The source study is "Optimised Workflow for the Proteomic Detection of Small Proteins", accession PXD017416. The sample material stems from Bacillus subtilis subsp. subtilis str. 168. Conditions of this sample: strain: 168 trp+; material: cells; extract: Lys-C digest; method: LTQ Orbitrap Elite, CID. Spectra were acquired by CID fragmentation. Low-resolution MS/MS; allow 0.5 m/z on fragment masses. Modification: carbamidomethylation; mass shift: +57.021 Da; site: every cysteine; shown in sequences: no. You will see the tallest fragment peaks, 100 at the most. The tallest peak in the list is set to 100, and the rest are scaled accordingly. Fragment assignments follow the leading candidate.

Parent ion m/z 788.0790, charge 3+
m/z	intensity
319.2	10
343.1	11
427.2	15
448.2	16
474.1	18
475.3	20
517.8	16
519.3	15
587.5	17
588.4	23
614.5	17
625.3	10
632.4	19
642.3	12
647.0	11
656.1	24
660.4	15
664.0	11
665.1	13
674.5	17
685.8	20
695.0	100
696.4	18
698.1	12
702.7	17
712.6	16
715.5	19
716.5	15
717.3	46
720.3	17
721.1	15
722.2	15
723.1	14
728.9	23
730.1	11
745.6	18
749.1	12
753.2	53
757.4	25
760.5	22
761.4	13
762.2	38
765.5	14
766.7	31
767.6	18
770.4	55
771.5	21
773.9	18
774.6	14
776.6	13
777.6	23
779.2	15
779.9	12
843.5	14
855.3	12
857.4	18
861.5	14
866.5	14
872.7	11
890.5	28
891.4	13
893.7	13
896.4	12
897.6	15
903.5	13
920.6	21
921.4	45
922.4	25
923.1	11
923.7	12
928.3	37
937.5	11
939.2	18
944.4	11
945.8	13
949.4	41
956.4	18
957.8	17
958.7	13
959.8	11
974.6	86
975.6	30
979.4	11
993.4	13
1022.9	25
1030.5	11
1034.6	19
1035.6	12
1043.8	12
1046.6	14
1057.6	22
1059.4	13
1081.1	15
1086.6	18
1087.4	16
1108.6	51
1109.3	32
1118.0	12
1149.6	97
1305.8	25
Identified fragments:
* 319.2 = y3
* 448.2 = y4
* 519.3 = y5
* 632.4 = y6
* 665.1 = b12^2+
* 695.0 = y13^2+
* 760.5 = b6
* 761.4 = b6 13C
* 843.5 = b7-18
* 861.5 = b7
* 921.4 = y8
* 922.4 = y8 13C
* 974.6 = b8
* 975.6 = b8 13C
* 1022.9 = b18^2+
* 1034.6 = y9
* 1035.6 = y9 13C
* 1108.6 = b20^2+
Candidate: KLFELETIPGSLIECIAEGDK, 0.99
Modified residues: only the fixed ones; Precursor error: +0.6 ppm; Intensity explained: 25%; Backbone bonds with an ion: 10 of 20; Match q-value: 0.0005; Organism: Bacillus subtilis; Precursor neutral mass: 2361.215 Da